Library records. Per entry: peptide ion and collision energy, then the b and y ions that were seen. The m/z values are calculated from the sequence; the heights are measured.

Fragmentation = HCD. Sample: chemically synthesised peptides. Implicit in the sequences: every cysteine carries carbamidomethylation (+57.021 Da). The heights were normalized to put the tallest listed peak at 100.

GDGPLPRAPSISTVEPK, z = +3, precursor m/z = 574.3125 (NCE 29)
1) [641.362, 100%] (y12²⁺)
2) [244.166, 34%] (y2)
3) [660.356, 31%] (y6)
4) [746.430, 16%] (y14²⁺)
5) [774.941, 15%] (y15²⁺)
6) [697.904, 14%] (y13²⁺)
7) [574.807, 11%] (b12²⁺)
8) [573.324, 8%] (y5)
9) [173.056, 6%] (b2)
10) [147.113, 6%] (y1)
11) [472.277, 6%] (y4)
12) [948.490, 5%] (b10)
13) [440.214, 4%] (b5)
14) [773.440, 4%] (y7)
15) [592.835, 4%] (y11²⁺)
16) [860.472, 4%] (y8)
17) [230.077, 3%] (b3)
18) [479.266, 3%] (y9²⁺)
19) [764.405, 2%] (b8)
20) [327.130, 2%] (b4)
21) [373.208, 2%] (y3)
22) [957.525, 2%] (y9)
23) [330.682, 2%] (y6²⁺)
24) [674.865, 1%] (b14²⁺)
25) [531.291, 1%] (b11²⁺)
26) [625.330, 1%] (b13²⁺)
27) [693.368, 1%] (b7)
28) [474.749, 1%] (b10²⁺)
29) [287.166, 1%] (y5²⁺)
30) [1061.574, 1%] (b11)
31) [387.224, 1%] (y7²⁺)
32) [537.267, 1%] (b6)

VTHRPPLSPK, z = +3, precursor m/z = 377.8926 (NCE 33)
1) [244.166, 100%] (y2)
2) [466.277, 52%] (y8²⁺)
3) [516.801, 47%] (y9²⁺)
4) [638.387, 44%] (y6)
5) [147.113, 34%] (y1)
6) [331.198, 32%] (y3)
7) [344.698, 24%] (b6²⁺)
8) [688.389, 18%] (b6)
9) [794.488, 16%] (y7)
10) [201.123, 12%] (b2)
11) [397.748, 12%] (y7²⁺)
12) [541.334, 10%] (y5)
13) [401.240, 6%] (b7²⁺)
14) [494.283, 6%] (b4)
15) [444.756, 5%] (b8²⁺)
16) [319.697, 4%] (y6²⁺)
17) [296.172, 4%] (b5²⁺)
18) [801.473, 3%] (b7)
19) [888.505, 2%] (b8)
20) [493.283, 2%] (b9²⁺)
21) [444.282, 2%] (y4)
22) [271.171, 2%] (y5²⁺)
23) [931.547, 1%] (y8)
24) [247.645, 1%] (b4²⁺)

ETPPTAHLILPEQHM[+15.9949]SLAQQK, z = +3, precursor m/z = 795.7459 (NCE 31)
1) [656.819, 100%] (y11²⁺)
2) [1312.631, 92%] (y11)
3) [674.383, 68%] (y6)
4) [1078.070, 60%] (y19²⁺)
5) [275.171, 52%] (y2)
6) [821.419, 52%] (y7)
7) [479.742, 52%] (y8²⁺)
8) [1029.544, 51%] (y18²⁺)
9) [147.113, 50%] (y1)
10) [958.477, 49%] (y8)
11) [894.975, 45%] (y15²⁺)
12) [474.267, 16%] (y4)

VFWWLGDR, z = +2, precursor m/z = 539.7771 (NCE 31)
1) [832.410, 100%] (y6)
2) [646.331, 65%] (y5)
3) [460.251, 36%] (y4)
4) [347.167, 21%] (y3)
5) [247.144, 16%] (b2)
6) [979.478, 15%] (y7)
7) [175.119, 10%] (y1)
8) [416.709, 7%] (y6²⁺)
9) [433.223, 6%] (b3)
10) [490.243, 2%] (y7²⁺)
11) [290.146, 1%] (y2)
12) [619.303, 1%] (b4)

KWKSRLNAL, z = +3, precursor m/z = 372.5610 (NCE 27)
1) [492.791, 100%] (b8²⁺)
2) [132.102, 71%] (y1)
3) [457.272, 32%] (b7²⁺)
4) [315.182, 9%] (b2)
5) [159.095, 9%] (W immonium)
6) [203.139, 9%] (y2)
7) [400.250, 5%] (b6²⁺)
8) [673.399, 5%] (y6)

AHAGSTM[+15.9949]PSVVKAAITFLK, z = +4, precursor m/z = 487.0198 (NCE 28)
1) [637.398, 100%] (y12²⁺)
2) [525.242, 20%] (b6)
3) [209.103, 15%] (b2)
4) [763.471, 15%] (y7)
5) [147.113, 14%] (y1)
6) [425.267, 14%] (y12³⁺)
7) [260.197, 13%] (y2)
8) [891.566, 12%] (y8)
9) [588.871, 10%] (y11²⁺)
10) [508.313, 7%] (y4)
11) [990.635, 6%] (y9)
12) [692.434, 6%] (y6)
13) [621.397, 5%] (y5)
14) [545.355, 5%] (y10²⁺)
15) [337.162, 5%] (b4)
16) [280.140, 5%] (b3)
17) [495.821, 4%] (y9²⁺)
18) [446.287, 2%] (y8²⁺)
19) [407.265, 2%] (y3)
20) [672.277, 2%] (b7)
21) [1176.735, 2%] (y11)
22) [336.642, 2%] (b7²⁺)

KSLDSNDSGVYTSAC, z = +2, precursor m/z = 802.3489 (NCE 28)
1) [179.048, 100%] (y1)
2) [250.086, 52%] (y2)
3) [1003.469, 46%] (b10)
4) [337.118, 22%] (y3)
5) [1166.532, 18%] (b11)
6) [438.165, 14%] (y4)
7) [904.401, 12%] (b9)
8) [601.229, 11%] (y5)
9) [1267.580, 9%] (b12)
10) [760.347, 6%] (b7)
11) [1425.649, 6%] (b14)
12) [1354.612, 6%] (b13)
13) [634.294, 6%] (b12²⁺)
14) [583.770, 5%] (b11²⁺)
15) [444.245, 5%] (b4)
16) [502.238, 5%] (b10²⁺)
17) [847.379, 4%] (b8)
18) [329.218, 2%] (b3)
19) [645.320, 2%] (b6)
20) [531.277, 1%] (b5)
21) [452.704, 1%] (b9²⁺)
22) [713.328, 1%] (b14²⁺)
23) [216.134, 1%] (b2)
24) [677.810, 1%] (b13²⁺)
25) [844.351, 1%] (y8)
26) [700.297, 1%] (y6)
27) [424.193, 1%] (b8²⁺)
28) [757.319, 1%] (y7)